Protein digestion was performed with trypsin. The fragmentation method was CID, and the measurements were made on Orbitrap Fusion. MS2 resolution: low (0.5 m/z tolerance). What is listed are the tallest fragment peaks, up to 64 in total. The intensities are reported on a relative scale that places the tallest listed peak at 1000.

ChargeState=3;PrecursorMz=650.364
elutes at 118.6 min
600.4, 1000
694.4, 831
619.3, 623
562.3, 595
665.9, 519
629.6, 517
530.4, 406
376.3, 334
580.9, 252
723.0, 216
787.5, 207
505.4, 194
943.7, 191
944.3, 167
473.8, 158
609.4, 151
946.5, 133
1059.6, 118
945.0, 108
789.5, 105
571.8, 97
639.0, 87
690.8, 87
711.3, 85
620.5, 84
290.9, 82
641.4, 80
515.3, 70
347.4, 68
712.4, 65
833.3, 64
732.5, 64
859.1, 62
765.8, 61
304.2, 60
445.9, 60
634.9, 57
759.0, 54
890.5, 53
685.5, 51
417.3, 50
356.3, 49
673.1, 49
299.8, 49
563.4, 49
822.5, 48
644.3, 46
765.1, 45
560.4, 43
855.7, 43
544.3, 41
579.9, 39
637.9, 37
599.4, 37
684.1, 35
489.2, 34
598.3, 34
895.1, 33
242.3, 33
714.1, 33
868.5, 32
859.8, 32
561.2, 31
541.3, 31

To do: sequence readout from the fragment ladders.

Since the precursor at m/z 650.364 has charge 3+, its neutral mass is 1948.070 Da.

Stepping through the y ions from the C-terminus, beginning from water plus a proton (19.018):
y1 376.3: +357.3 = K(+229.16)
y2 505.4: +129.1 = E
y3 562.3: +56.9 = G
y4 619.3: +57.0 = G
y5 732.5: +113.2 = L/I
y6 789.5: +57.0 = G
y7 890.5: +101.0 = T
The gap from the last y ion to the whole peptide (MH+) is 1058.6, which corresponds to a gap, left open

b ladder (N-terminus first), start = proton (1.007):
b? 833.3: +832.3 = a gap, left open
b? 946.5: +113.2 = L/I
b? 1059.6: +113.1 = L/I

Partial sequence: [gap 832.3]LLTGLGGEK[+229.1629]. Mass does not tell L from I, so L stands for either.

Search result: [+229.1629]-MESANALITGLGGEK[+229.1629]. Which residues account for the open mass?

[+229.1629]-MESANA weighs 832.395, for the gap of 832.3.
Whole peptide: calculated 1948.071 Da, measured 1948.070.

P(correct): 99%
Fragment assignments: y1 376.3 | y7 2+ 445.9 | b7 2+ 473.8 | y2 505.4 | b8 2+ 530.4 | y3-H2O 544.3 | y3 562.3 | y3 isotope 563.4 | b9-H2O 2+ 571.8 | b9 2+ 580.9 | b10-H2O 2+ 600.4 | b10 2+ 609.4 | y4 619.3 | y4 isotope 620.5 | b11 2+ 665.9 | b12 2+ 694.4 | b13 2+ 723.0 | y5 732.5 | b14 2+ 787.5 | y6 789.5 | b6 833.3 | y7 890.5 | b7 946.5 | b8 1059.6